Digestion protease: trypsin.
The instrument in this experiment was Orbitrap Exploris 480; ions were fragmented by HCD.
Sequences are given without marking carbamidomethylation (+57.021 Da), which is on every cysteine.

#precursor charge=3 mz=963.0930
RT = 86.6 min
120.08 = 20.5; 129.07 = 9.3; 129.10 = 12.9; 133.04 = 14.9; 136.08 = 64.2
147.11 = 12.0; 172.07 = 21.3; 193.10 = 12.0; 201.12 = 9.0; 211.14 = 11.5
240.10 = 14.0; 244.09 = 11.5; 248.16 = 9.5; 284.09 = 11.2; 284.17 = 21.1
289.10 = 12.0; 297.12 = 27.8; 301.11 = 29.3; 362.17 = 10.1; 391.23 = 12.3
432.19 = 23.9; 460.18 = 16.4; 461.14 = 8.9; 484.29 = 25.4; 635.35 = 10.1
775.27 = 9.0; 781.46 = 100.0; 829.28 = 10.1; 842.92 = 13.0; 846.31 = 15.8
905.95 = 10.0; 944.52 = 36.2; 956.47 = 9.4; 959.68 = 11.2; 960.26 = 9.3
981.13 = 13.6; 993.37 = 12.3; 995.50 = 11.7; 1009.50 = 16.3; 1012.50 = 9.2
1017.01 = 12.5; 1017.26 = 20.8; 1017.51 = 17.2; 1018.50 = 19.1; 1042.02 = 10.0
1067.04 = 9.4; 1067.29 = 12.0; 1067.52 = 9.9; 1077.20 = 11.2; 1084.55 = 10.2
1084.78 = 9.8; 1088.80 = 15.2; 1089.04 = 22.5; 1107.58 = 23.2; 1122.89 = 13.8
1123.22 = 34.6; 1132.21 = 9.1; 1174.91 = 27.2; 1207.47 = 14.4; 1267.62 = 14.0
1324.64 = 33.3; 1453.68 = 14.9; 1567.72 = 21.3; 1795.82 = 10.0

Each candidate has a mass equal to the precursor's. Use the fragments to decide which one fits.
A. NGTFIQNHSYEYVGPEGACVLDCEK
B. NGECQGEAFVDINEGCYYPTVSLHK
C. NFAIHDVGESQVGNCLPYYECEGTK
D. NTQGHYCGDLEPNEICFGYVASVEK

Best fit: B
Counting the matched b and y ions gives 2 for A, 19 for B, 2 for C and 1 for D.

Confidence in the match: 0.99
Fragment ions: 781.46 is y7, 136.08 is imm. Y, 944.52 is y8, 1324.64 is y11, 301.11 is b3, 484.29 is y4, 1107.58 is y9, 1567.72 is y13, 172.07 is b2, 284.17 is y2, 120.08 is imm. F, 846.31 is b8, 133.04 is imm. C(cam), 1453.68 is y12, 1207.47 is b11, 1267.62 is y10, 129.10 is y1-H2O, 993.37 is b9, 391.23 is y7^2, 147.11 is y1, 289.10 is internal CQ, 244.09 is internal NE, 284.09 is b3-NH3, 635.35 is internal PTVSLH, 362.17 is internal FVD, 829.28 is b8-NH3, 1795.82 is y15, 775.27 is b7, 201.12 is internal TV, 461.14 is b4